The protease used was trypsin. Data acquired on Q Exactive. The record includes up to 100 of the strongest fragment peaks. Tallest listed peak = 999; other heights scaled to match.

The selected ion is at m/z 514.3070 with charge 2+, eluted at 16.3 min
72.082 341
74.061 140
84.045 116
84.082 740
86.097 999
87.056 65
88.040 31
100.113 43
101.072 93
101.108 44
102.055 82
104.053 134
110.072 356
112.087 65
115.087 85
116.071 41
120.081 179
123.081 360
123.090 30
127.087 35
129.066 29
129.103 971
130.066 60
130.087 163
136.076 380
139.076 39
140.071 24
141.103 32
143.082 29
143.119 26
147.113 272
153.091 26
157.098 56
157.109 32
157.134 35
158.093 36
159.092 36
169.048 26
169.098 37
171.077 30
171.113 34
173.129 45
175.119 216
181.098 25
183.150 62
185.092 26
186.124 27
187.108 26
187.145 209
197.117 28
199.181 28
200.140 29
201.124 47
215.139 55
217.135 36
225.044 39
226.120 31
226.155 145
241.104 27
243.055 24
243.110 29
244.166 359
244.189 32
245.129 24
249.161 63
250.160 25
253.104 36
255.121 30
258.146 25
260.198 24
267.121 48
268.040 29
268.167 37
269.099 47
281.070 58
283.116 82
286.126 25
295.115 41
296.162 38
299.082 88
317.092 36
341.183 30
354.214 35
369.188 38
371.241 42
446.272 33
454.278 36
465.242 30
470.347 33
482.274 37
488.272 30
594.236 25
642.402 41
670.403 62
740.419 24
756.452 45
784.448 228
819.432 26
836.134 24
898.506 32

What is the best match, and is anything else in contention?
TIRLWNPK
Confidence: confident, 99%
Alternatives: none close

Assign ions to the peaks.
147.113	y1
244.166	y2
215.139	b2
371.241	b3
670.403	b5
784.448	b6
129.103	y1-H2O
130.087	y1-NH3
226.155	y2-H2O
341.183	y3-NH3
354.214	b3-NH3
74.061	a1
187.145	a2
756.452	a6
84.082	immonium K-NH3
86.097	immonium L/I
87.056	immonium N
101.108	immonium K
112.087	immonium R-NH3
159.092	immonium W

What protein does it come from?
Uncharacterized protein (NITMOv2_3628, A0A0K2GGD6), residues 112 to 119.

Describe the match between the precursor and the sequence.
By calculation the m/z is 514.3060, which means an error of +1.9 ppm.

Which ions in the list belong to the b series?
b2, b3, b5 and b6.

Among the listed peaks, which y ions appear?
y1 and y2.